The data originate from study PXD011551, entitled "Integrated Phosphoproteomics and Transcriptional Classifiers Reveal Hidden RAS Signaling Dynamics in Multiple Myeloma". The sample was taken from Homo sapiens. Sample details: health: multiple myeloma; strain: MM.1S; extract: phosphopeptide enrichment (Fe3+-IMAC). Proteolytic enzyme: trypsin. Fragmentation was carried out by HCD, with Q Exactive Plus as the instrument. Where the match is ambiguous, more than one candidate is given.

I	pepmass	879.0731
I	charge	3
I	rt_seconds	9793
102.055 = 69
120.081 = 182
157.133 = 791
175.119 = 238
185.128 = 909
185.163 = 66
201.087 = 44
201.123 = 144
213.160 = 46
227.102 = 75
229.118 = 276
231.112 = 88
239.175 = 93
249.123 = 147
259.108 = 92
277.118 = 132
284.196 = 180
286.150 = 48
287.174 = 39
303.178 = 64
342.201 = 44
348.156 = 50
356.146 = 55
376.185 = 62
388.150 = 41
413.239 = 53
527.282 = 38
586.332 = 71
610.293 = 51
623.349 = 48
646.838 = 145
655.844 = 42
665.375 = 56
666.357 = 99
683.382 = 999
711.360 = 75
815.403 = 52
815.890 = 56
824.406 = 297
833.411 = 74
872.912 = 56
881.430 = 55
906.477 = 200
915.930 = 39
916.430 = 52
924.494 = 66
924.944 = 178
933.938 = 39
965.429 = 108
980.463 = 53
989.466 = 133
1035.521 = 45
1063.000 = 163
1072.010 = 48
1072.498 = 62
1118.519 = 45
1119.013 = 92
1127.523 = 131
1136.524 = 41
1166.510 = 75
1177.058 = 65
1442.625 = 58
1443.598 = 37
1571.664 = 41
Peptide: ALVEFESNPEETREPGS[+79.9663]PPSVQR
Confidence in the match: 0.90
Not ruled out: ALVEFESNPEET[+79.9663]REPGSPPSVQR [0.10]
These differ only in where the modification sits.
Molecular formula: C109H172N31O43P | Error: +0.4 ppm | Matched intensity: 81% | Protein: Coiled-coil domain-containing protein 86 (CCDC86, Q9H6F5) | Protein positions: 31-53 | Taxon: Homo sapiens | Order not fixed by the main ion series: A1-L2, F5-S17, P19-V21
Peaks accounted for (first sequence): 175.119 is y1, 303.178 is y2, 586.332 is y5, 683.382 is y6, 185.128 is b2, 284.196 is b3, 413.239 is b4, 286.150 is y2-NH3, 665.375 is y6-H2O, 666.357 is y6-NH3, 906.477 is y9-H3PO4, 1035.521 is y10-H3PO4, 646.838 is y12-H3PO4 2+, 711.360 is y13-H3PO4 2+, 824.406 is y15-H3PO4 2+, 881.430 is y16-H3PO4 2+, 924.944 is y17-H3PO4 2+, 965.429 is y17-NH3 2+, 989.466 is y18-H3PO4 2+, 1063.000 is y19-H3PO4 2+, 1127.523 is y20-H3PO4 2+, 1177.058 is y21-H3PO4 2+, 157.133 is a2, 185.163 is int. LV-CO, 201.123 is int. VE-CO, 213.160 is int. LV, 227.102 is int. PE, 229.118 is int. VE, 249.123 is int. EF-CO, 259.108 is int. EF-H2O, 277.118 is int. EF, 342.201 is int. LVE, 356.146 is int. PEE, 376.185 is int. VEF, 102.055 is immonium E, 120.081 is immonium F